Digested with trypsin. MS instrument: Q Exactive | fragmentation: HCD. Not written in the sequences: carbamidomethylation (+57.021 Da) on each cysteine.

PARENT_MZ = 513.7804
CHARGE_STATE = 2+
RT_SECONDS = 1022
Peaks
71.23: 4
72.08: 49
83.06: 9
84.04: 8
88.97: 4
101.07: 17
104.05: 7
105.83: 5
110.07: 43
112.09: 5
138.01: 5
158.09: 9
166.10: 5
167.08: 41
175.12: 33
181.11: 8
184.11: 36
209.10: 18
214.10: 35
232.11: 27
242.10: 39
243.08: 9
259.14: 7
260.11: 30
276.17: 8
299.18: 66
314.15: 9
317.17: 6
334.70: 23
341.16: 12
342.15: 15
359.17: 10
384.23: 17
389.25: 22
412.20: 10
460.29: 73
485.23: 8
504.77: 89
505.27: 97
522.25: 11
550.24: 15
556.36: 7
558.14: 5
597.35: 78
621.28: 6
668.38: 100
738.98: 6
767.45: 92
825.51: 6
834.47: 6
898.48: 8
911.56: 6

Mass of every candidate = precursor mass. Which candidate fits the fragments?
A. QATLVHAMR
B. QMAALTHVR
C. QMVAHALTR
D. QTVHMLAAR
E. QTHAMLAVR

Candidate C: QMVAHALTR.

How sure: 0.99
Peak labels: 668.38 y6 | 505.27 precursor-NH3 2+ | 767.45 y7 | 504.77 precursor-H2O 2+ | 597.35 y5 | 460.29 y4 | 299.18 y5 2+ | 72.08 imm V | 110.07 imm H | 242.10 b2-H2O | 175.12 y1 | 260.11 b2 | 232.11 a2 | 334.70 y6 2+ | 389.25 y3 | 209.10 internal AH | 101.07 a1 | 384.23 y7 2+ | 550.24 b5-NH3 | 342.15 b3-NH3 | 341.16 b3-H2O | 359.17 b3 | 412.20 b4-H2O | 158.09 y1-NH3 | 243.08 b2-NH3 | 84.04 imm Q-NH3 | 181.11 internal AH-CO | 898.48 y8 | 276.17 y2 | 259.14 y2-NH3 | 104.05 imm M | 621.28 b6-NH3 | 112.09 imm R-NH3